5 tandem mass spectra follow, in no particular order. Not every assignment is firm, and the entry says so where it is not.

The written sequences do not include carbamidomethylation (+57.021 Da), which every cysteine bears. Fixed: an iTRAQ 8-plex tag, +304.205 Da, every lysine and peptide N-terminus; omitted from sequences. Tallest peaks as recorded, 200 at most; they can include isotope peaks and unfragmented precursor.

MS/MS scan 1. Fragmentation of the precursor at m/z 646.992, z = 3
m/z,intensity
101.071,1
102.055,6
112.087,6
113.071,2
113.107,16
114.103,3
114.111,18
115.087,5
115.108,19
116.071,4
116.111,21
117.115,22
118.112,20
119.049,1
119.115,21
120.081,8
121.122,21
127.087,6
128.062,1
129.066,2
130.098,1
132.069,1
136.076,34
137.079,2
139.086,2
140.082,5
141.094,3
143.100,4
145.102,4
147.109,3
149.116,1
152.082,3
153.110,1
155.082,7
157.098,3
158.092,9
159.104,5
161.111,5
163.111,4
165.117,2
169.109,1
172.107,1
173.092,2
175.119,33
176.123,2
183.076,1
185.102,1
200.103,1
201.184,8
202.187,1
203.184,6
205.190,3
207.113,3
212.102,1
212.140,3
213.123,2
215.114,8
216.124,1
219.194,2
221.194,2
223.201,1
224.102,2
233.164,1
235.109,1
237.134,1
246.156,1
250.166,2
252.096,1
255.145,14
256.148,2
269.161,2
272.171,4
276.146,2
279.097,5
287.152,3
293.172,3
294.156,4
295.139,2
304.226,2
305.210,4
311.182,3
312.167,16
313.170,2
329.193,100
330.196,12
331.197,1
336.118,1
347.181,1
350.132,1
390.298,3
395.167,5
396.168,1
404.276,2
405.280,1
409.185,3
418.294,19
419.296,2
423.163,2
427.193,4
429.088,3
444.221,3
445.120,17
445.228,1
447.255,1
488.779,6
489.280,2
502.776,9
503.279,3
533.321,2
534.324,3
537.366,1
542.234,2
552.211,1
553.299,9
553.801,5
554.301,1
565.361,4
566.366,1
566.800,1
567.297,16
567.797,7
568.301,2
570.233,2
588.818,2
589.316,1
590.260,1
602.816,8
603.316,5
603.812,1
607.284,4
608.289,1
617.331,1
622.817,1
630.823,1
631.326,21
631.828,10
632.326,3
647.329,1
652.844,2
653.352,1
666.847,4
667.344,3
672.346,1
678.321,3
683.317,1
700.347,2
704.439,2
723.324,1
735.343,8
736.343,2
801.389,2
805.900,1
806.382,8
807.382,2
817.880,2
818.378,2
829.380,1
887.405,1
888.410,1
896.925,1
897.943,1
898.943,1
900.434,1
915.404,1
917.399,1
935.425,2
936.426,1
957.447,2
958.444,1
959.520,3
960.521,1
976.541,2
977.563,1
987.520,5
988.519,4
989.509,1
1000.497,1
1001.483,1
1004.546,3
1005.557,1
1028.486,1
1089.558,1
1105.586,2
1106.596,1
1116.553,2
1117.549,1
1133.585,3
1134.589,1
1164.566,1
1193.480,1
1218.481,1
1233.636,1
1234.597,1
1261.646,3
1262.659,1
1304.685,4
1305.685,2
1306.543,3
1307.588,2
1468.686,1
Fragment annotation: 175.12 is y1 +R, 272.17 is y2 +P, 329.19 is y3 +G, 444.22 is y4 +D, 607.28 is y5 +Y, 678.32 is y6 +A, 735.34 is y7 +G, 806.38 is y8 +A, 935.43 is y9 +E, 418.29 is b1 +I, 565.36 is b2 +F, 1004.55 is b6, 502.78 is b6++, 1133.59 is b7 +E, 567.30 is b7++, 602.82 is b8++ +A, 1261.65 is b9 +G, 631.33 is b9++, 666.85 is b10++ +A, 158.09 is y1-NH3, 255.15 is y2-NH3, 311.18 is y3-H2O, 312.17 is y3-NH3, 427.19 is y4-NH3, 590.26 is y5-NH3, 295.14 is y5-H2O++, 704.44 is b3-NH3, 987.52 is b6-NH3, 1116.55 is b7-NH3, 622.82 is b9-NH3++, 390.30 is a1, 537.37 is a2, 976.54 is a6, 1105.59 is a7, 1233.64 is a9, 101.07 is internal AG-CO, 127.09 is internal GP-CO, 129.07 is internal AG, 155.08 is internal GP, 200.10 is internal AGA, 207.11 is internal AY-CO, 235.11 is internal AY, 279.10 is internal YD, 336.12 is internal YDG, 350.13 is internal AYD, 102.06 is E immonium, 112.09 is R-NH3 immonium, 136.08 is Y immonium, 305.21 is tag ion, 113.11 is tag reporter, 114.10 is tag reporter, 114.11 is tag reporter, 115.11 is tag reporter, 116.11 is tag reporter, 117.12 is tag reporter, 118.11 is tag reporter, 119.12 is tag reporter, 121.12 is tag reporter, 137.08 is Y immonium isotope, 176.12 is y1 isotope, 256.15 is y2-NH3 isotope, 313.17 is y3-NH3 isotope, 330.20 is y3 isotope, 331.20 is y3 2nd isotope, 419.30 is b1 isotope, 445.23 is y4 isotope, 503.28 is b6++ isotope, 566.37 is b2 isotope, 567.80 is b7++ isotope, 568.30 is b7++ 2nd isotope, 603.32 is b8++ isotope, 603.81 is b8++ 2nd isotope, 608.29 is y5 isotope, 631.83 is b9++ isotope, 632.33 is b9++ 2nd isotope, 667.34 is b10++ isotope, 736.34 is y7 isotope, 807.38 is y8 isotope, 936.43 is y9 isotope, 988.52 is b6-NH3 isotope, 989.51 is b6-NH3 2nd isotope, 1005.56 is b6 isotope, 1106.60 is a7 isotope, 1117.55 is b7-NH3 isotope, 1134.59 is b7 isotope, 1262.66 is b9 isotope
Putative peptide: IFRD[Dehydrated]GEEAGAYDGPR [0.55] / IFRDGE[Dehydrated]EAGAYDGPR [0.35]
These differ only in where the modification sits.

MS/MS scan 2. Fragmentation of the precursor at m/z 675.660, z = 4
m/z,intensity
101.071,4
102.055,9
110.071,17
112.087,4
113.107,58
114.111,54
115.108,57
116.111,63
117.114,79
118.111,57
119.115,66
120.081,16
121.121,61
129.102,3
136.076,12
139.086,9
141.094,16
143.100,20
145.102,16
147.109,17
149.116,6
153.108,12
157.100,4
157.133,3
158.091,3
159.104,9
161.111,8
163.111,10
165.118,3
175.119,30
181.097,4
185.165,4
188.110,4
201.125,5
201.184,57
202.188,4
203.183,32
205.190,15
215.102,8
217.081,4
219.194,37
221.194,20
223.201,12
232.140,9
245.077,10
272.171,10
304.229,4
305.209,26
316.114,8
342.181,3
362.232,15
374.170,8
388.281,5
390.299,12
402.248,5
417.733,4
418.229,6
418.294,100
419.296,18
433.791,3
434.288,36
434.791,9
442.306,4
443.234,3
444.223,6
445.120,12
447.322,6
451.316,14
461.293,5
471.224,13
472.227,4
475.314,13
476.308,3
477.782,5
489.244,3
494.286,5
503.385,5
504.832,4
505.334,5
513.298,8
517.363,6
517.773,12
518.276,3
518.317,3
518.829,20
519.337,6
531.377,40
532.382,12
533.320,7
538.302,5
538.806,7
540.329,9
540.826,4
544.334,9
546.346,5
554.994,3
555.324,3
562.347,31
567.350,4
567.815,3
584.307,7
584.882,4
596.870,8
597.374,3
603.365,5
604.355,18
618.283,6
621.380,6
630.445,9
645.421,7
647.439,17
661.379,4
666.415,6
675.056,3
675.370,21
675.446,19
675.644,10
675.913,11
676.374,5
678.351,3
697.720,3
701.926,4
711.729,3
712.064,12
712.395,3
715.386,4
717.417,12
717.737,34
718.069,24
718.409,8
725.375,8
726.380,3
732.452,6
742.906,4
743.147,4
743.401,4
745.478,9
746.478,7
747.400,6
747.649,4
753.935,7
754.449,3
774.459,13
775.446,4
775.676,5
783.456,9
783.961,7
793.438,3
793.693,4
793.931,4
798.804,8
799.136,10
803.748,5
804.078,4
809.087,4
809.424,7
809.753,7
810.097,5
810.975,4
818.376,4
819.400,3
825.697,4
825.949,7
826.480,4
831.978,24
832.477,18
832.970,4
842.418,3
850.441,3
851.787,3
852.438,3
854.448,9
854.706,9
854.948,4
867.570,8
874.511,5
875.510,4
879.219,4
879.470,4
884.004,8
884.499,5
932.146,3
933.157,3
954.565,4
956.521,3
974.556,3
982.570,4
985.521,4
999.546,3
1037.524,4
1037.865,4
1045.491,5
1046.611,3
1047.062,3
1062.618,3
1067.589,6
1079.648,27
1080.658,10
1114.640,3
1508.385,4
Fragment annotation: 175.12 is y1 +R, 867.57 is y4 +FIK, 434.29 is y4++, 1079.65 is y6 +PD, 540.33 is y6++, 596.87 is y7++ +L, 661.38 is y8++ +E, 783.46 is y10++ +PF, 831.98 is y11++ +P, 554.99 is y11+++, 362.23 is b1 +G, 475.31 is b2 +I, 604.36 is b3 +E, 518.83 is b4++ +K, 567.35 is b5++ +P, 753.94 is b8++ +PFE, 1046.61 is b13++, 158.09 is y1-NH3, 1062.62 is y6-NH3, 447.32 is a2, 102.06 is E immonium, 112.09 is R-NH3 immonium, 305.21 is tag ion, 113.11 is tag reporter, 114.11 is tag reporter, 115.11 is tag reporter, 116.11 is tag reporter, 117.11 is tag reporter, 118.11 is tag reporter, 119.12 is tag reporter, 121.12 is tag reporter, 434.79 is y4++ isotope, 519.34 is b4++ isotope, 540.83 is y6++ isotope, 555.32 is y11+++ isotope, 597.37 is y7++ isotope, 754.45 is b8++ isotope, 783.96 is y10++ isotope, 832.48 is y11++ isotope, 832.97 is y11++ 2nd isotope, 1080.66 is y6 isotope
Putative peptide: GIEKPPFELPDFIKR as its M+1 isotope [0.99]

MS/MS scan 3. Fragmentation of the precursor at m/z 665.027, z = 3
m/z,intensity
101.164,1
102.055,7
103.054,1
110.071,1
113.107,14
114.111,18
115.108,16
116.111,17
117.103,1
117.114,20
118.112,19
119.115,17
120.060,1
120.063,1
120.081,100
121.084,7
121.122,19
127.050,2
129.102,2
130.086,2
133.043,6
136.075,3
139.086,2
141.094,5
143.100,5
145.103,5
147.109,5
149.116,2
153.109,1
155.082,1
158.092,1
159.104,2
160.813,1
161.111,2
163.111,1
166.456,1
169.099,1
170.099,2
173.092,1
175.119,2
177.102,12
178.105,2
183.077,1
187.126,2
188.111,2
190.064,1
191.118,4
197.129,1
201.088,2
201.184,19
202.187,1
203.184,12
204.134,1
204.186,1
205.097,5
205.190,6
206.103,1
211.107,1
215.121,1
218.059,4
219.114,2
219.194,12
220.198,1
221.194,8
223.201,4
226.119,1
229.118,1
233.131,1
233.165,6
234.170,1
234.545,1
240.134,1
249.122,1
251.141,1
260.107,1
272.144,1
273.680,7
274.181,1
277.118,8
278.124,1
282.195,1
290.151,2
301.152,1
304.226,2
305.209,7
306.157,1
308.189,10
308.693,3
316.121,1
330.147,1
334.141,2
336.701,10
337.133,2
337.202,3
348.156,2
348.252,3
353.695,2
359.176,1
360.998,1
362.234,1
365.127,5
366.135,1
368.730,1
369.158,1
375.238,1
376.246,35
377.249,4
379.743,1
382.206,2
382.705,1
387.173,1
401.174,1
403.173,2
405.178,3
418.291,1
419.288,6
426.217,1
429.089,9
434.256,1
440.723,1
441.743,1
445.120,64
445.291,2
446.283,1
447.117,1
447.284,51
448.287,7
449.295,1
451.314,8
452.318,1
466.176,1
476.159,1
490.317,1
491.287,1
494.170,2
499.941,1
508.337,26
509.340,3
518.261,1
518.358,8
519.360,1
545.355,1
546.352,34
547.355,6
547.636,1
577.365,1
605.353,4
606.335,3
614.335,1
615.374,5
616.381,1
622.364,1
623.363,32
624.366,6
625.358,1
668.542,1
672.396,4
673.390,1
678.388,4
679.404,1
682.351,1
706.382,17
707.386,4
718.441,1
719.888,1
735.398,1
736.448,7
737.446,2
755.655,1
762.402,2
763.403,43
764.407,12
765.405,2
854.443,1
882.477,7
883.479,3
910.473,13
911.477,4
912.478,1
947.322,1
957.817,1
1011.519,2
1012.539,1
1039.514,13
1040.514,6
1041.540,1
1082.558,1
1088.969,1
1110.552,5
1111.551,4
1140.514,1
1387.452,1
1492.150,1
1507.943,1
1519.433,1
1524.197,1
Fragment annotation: 451.31 is y1 +K, 508.34 is y2 +G, 623.36 is y3 +N[Deamidated], 736.45 is y4 +I, 368.73 is y4++, 376.25 is b1 +A, 447.28 is b2 +A, 546.35 is b3 +V, 706.38 is b4 +C, 763.40 is b5 +G, 910.47 is b6 +F, 1039.51 is b7 +E, 1110.55 is b8 +A, 605.35 is y3-H2O, 606.34 is y3-NH3, 718.44 is y4-H2O, 348.25 is a1, 419.29 is a2, 518.36 is a3, 678.39 is a4, 735.40 is a5, 882.48 is a6, 1011.52 is a7, 1082.56 is a8, 173.09 is internal EA-CO, 177.10 is internal GF-CO, 183.08 is internal EA-H2O, 190.06 is internal CG-CO, 191.12 is internal AF-CO, 201.09 is internal EA, 205.10 is internal GF, 218.06 is internal CG, 219.11 is internal AF, 229.12 is internal IN[Deamidated], 249.12 is internal FE-CO, 260.11 is internal VC, 277.12 is internal FE, 330.15 is internal FEA-H2O, 334.14 is internal GFE, 348.16 is internal FEA, 365.13 is internal CGF, 405.18 is internal GFEA, 494.17 is internal CGFE, 102.06 is E immonium, 133.04 is C(cam) immonium, 305.21 is tag ion, 113.11 is tag reporter, 114.11 is tag reporter, 115.11 is tag reporter, 116.11 is tag reporter, 117.10 is tag reporter, 117.11 is tag reporter, 118.11 is tag reporter, 119.12 is tag reporter, 121.12 is tag reporter, 178.11 is internal GF-CO isotope, 206.10 is internal GF isotope, 278.12 is internal FE isotope, 366.14 is internal CGF isotope, 377.25 is b1 isotope, 448.29 is b2 isotope, 449.30 is b2 2nd isotope, 452.32 is y1 isotope, 509.34 is y2 isotope, 519.36 is a3 isotope, 547.36 is b3 isotope, 624.37 is y3 isotope, 707.39 is b4 isotope, 737.45 is y4 isotope, 764.41 is b5 isotope, 765.41 is b5 2nd isotope, 883.48 is a6 isotope, 911.48 is b6 isotope, 912.48 is b6 2nd isotope, 1012.54 is a7 isotope, 1040.51 is b7 isotope, 1111.55 is b8 isotope
Putative peptide: AAVCGFEAFIN[Deamidated]GK [0.90]

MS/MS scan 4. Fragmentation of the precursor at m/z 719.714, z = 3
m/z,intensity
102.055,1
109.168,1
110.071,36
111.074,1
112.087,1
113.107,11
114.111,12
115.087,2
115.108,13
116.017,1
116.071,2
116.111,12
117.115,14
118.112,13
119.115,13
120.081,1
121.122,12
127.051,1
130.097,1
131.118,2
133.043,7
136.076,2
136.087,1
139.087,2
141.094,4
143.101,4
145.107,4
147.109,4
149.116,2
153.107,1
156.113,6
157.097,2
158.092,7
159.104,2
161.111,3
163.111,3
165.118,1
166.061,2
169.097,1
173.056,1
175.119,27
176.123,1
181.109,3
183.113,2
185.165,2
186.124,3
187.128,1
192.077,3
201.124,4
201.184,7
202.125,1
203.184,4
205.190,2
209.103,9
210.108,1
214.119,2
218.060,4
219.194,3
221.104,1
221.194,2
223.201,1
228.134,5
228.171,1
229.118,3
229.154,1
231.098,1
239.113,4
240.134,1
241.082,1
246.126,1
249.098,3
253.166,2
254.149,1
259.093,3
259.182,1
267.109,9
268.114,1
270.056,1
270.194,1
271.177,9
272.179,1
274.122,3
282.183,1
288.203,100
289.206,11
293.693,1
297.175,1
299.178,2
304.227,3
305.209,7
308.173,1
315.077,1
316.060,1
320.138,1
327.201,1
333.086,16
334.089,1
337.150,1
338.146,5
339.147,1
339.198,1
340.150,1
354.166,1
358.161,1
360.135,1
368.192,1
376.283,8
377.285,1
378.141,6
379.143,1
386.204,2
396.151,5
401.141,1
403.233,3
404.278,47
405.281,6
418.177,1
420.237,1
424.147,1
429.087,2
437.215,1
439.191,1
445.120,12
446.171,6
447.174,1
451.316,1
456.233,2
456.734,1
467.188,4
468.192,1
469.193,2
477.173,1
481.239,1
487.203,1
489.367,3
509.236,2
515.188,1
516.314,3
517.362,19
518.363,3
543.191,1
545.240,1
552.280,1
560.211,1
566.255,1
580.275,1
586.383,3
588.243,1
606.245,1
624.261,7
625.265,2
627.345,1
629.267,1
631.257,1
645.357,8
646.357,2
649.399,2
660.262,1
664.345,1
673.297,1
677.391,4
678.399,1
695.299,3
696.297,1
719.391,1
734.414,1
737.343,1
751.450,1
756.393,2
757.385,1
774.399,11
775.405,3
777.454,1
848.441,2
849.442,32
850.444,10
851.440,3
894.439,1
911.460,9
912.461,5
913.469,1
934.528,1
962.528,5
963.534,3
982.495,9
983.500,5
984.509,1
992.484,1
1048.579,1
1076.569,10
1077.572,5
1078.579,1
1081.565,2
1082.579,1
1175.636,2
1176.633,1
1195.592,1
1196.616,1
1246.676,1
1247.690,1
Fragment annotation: 175.12 is y1 +R, 288.20 is y2 +L, 403.23 is y3 +D, 516.31 is y4 +I, 645.36 is y5 +E, 774.40 is y6 +E, 911.46 is y7 +H, 456.23 is y7++, 982.50 is y8 +A, 1081.57 is y9 +V, 1195.59 is y10 +N, 404.28 is b1 +V, 517.36 is b2 +L, 677.39 is b3 +C, 734.41 is b4 +G, 849.44 is b5 +D, 962.53 is b6 +L, 1076.57 is b7 +N, 1175.64 is b8 +V, 1246.68 is b9 +A, 158.09 is y1-NH3, 270.19 is y2-H2O, 271.18 is y2-NH3, 386.20 is y3-NH3, 627.35 is y5-H2O, 756.39 is y6-H2O, 894.44 is y7-NH3, 376.28 is a1, 489.37 is a2, 649.40 is a3, 934.53 is a6, 1048.58 is a7, 173.06 is internal GD, 181.11 is internal AH-CO, 186.12 is internal NV-CO, 201.12 is internal DL-CO, 209.10 is internal AH, 214.12 is internal NV, 218.06 is internal CG, 228.13 is internal LN, 229.12 is internal DL, 231.10 is internal EE-CO, 239.11 is internal HE-CO, 241.08 is internal EE-H2O, 246.13 is internal LC-CO, 249.10 is internal HE-H2O, 259.09 is internal EE, 267.11 is internal HE, 274.12 is internal LC, 308.17 is internal VAH, 320.14 is internal AHE-H2O, 327.20 is internal LNV, 333.09 is internal CGD, 338.15 is internal AHE, 340.15 is internal EID-H2O, 358.16 is internal EID, 378.14 is internal HEE-H2O, 396.15 is internal HEE, 437.22 is internal VAHE, 446.17 is internal LCGD, 467.19 is internal AHEE, 487.20 is internal EEID, 509.24 is internal HEEI, 102.06 is E immonium, 110.07 is H immonium, 112.09 is R-NH3 immonium, 133.04 is C(cam) immonium, 305.21 is tag ion, 113.11 is tag reporter, 114.11 is tag reporter, 115.11 is tag reporter, 116.11 is tag reporter, 117.12 is tag reporter, 118.11 is tag reporter, 119.12 is tag reporter, 121.12 is tag reporter, 111.07 is H immonium isotope, 176.12 is y1 isotope, 187.13 is internal NV-CO isotope, 202.13 is internal DL-CO isotope, 210.11 is internal AH isotope, 268.11 is internal HE isotope, 272.18 is y2-NH3 isotope, 289.21 is y2 isotope, 334.09 is internal CGD isotope, 339.15 is internal AHE isotope, 377.29 is a1 isotope, 379.14 is internal HEE-H2O isotope, 405.28 is b1 isotope, 447.17 is internal LCGD isotope, 456.73 is y7++ isotope, 468.19 is internal AHEE isotope, 518.36 is b2 isotope, 646.36 is y5 isotope, 678.40 is b3 isotope, 757.39 is y6-H2O isotope, 775.41 is y6 isotope, 850.44 is b5 isotope, 851.44 is b5 2nd isotope, 912.46 is y7 isotope, 913.47 is y7 2nd isotope, 963.53 is b6 isotope, 983.50 is y8 isotope, 984.51 is y8 2nd isotope, 1077.57 is b7 isotope, 1078.58 is b7 2nd isotope, 1082.58 is y9 isotope, 1176.63 is b8 isotope, 1247.69 is b9 isotope
Putative peptide: VLCGDLNVAHEEIDLR [0.99]

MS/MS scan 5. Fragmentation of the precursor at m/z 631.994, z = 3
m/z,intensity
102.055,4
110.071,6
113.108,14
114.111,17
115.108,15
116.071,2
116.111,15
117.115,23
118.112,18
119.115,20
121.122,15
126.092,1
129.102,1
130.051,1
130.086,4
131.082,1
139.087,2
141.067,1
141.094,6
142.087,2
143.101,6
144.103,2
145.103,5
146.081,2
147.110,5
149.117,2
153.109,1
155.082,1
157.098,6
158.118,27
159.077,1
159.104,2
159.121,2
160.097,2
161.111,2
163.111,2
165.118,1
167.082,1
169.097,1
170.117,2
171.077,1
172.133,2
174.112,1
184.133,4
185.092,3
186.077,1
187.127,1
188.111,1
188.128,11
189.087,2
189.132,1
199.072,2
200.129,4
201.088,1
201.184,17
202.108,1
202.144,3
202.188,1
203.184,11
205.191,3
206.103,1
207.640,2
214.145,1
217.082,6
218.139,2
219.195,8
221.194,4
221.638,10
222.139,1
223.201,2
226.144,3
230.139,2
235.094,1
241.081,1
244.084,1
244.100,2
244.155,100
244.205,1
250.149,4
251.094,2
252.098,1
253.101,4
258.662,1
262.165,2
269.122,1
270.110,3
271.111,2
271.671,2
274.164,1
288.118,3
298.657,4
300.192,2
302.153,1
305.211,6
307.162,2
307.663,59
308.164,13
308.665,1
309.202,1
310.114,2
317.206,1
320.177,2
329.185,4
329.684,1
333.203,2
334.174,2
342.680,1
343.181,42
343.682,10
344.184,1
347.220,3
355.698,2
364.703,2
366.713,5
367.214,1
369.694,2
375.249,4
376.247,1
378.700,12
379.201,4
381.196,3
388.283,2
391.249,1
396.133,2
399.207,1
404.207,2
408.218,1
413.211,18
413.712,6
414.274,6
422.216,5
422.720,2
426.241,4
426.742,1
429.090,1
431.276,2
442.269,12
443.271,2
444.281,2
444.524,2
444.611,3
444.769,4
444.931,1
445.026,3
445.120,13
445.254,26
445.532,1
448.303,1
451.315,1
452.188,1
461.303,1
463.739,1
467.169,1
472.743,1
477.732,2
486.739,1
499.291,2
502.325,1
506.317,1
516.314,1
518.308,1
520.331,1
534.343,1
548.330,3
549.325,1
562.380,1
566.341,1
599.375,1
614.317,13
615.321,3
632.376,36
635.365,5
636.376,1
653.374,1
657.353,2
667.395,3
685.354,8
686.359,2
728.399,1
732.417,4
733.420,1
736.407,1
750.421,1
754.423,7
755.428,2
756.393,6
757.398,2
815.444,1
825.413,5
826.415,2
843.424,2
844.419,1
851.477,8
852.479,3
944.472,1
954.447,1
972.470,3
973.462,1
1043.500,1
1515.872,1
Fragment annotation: 235.09 is y2 +DT, 667.40 is y3 +K, 754.42 is y4 +S, 851.48 is y5 +P, 426.24 is y5++, 442.27 is b1 +H, 221.64 is b1++, 499.29 is b2 +G, 250.15 is b2++, 614.32 is b3 +D, 307.66 is b3++, 685.35 is b4 +A, 343.18 is b4++, 756.39 is b5 +A, 378.70 is b5++, 843.42 is b6 +S, 422.22 is b6++, 972.47 is b7 +E, 486.74 is b7++, 1043.50 is b8 +A, 102.06 is y1-H2O, 217.08 is y2-H2O, 736.41 is y4-H2O, 298.66 is b3-H2O++, 334.17 is b4-H2O++, 369.69 is b5-H2O++, 825.41 is b6-H2O, 413.21 is b6-H2O++, 954.45 is b7-H2O, 477.73 is b7-H2O++, 414.27 is a1, 657.35 is a4, 728.40 is a5, 944.47 is a7, 270.11 is internal ASE-H2O, 288.12 is internal ASE, 635.37 is internal SKD, 732.42 is internal PSKD, 110.07 is H immonium, 305.21 is tag ion, 113.11 is tag reporter, 114.11 is tag reporter, 115.11 is tag reporter, 116.11 is tag reporter, 117.12 is tag reporter, 118.11 is tag reporter, 119.12 is tag reporter, 121.12 is tag reporter, 222.14 is b1++ isotope, 308.16 is b3++ isotope, 308.67 is b3++ 2nd isotope, 343.68 is b4++ isotope, 344.18 is b4++ 2nd isotope, 379.20 is b5++ isotope, 413.71 is b6-H2O++ isotope, 422.72 is b6++ isotope, 426.74 is y5++ isotope, 443.27 is b1 isotope, 615.32 is b3 isotope, 636.38 is internal SKD isotope, 686.36 is b4 isotope, 733.42 is internal PSKD isotope, 755.43 is y4 isotope, 757.40 is b5 isotope, 826.42 is b6-H2O isotope, 844.42 is b6 isotope, 852.48 is y5 isotope, 973.46 is b7 isotope
Putative peptide: HGDAASEAPSKDT [0.99]

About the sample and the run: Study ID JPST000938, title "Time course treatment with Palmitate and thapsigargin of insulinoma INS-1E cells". Species of origin: Rattus rattus. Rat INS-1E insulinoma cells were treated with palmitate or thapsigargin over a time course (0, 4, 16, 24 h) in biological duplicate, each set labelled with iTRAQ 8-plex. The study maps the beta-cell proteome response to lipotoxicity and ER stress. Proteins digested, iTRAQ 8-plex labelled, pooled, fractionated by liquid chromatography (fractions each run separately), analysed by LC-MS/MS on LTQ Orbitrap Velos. Proteins were subjected to digestion with trypsin. Instrument: LTQ Orbitrap Velos, HCD.